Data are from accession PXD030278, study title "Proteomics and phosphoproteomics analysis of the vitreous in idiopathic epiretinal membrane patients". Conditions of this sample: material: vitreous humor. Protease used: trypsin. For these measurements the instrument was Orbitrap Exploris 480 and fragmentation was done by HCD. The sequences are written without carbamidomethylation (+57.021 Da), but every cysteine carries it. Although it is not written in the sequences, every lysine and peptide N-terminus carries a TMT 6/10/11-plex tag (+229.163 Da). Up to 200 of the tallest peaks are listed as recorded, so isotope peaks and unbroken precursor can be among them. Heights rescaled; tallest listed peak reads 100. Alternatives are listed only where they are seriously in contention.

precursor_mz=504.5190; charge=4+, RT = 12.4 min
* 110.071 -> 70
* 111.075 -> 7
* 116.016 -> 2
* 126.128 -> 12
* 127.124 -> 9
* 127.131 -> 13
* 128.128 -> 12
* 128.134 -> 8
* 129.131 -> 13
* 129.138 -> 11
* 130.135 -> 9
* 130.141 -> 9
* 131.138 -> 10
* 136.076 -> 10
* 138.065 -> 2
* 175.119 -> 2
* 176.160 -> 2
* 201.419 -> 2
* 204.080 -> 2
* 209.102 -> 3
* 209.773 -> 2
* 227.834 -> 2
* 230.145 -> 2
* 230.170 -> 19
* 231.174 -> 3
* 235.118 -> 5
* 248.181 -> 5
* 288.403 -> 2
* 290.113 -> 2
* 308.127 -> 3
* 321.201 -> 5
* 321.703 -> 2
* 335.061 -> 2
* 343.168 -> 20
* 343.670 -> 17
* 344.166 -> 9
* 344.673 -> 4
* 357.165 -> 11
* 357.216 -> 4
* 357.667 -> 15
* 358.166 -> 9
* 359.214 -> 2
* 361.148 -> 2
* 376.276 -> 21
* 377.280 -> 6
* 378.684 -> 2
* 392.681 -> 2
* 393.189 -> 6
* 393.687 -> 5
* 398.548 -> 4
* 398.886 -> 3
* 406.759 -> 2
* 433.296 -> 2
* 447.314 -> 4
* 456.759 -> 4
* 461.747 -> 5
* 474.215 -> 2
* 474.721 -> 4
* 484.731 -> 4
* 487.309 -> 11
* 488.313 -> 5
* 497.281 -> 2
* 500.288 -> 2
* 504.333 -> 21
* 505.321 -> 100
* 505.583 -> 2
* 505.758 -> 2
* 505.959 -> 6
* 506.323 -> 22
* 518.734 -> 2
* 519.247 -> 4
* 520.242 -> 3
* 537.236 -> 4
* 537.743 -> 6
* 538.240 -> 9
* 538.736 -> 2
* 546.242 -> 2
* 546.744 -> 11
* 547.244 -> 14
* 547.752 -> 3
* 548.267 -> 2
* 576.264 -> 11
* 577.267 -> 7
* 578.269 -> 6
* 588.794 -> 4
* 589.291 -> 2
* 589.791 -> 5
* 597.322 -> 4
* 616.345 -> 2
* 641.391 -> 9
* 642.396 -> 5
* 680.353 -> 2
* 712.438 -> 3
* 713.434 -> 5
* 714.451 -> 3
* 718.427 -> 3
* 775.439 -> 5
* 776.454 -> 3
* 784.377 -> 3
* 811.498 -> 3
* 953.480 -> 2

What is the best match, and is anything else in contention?
#1 ECGHAYSGIVAHQK	0.99

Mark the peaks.
110.071 = imm H | 111.075 = imm H M+1 | 126.128 = tag reporter | 127.124 = tag reporter | 127.131 = tag reporter | 128.128 = tag reporter | 128.134 = tag reporter | 129.131 = tag reporter | 129.138 = tag reporter | 130.135 = tag reporter | 130.141 = tag reporter | 131.138 = tag reporter | 136.076 = imm Y | 209.102 = internal-HA | 230.170 = whole tag | 231.174 = whole tag M+1 | 290.113 = internal-YSG-18 | 308.127 = internal-YSG | 321.201 = y3^2+ | 321.703 = y3^2+ M+1 | 357.165 = b4^2+ | 357.216 = internal-SGIV | 359.214 = b1 | 376.276 = y1 | 377.280 = y1 M+1 | 392.681 = b5^2+ | 474.215 = b6^2+ | 487.309 = y2-17 | 488.313 = y2-17 M+1 | 519.247 = b2 | 537.236 = b8-18^2+ | 546.242 = b8^2+ | 548.267 = a3 | 576.264 = b3 | 577.267 = b3 M+1 | 578.269 = b3 M+2 | 616.345 = y9^2+ | 641.391 = y3 | 642.396 = y3 M+1 | 712.438 = y4 | 811.498 = y5

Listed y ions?
y1, y3, y4, y5 and y9.

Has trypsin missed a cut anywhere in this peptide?
No, none.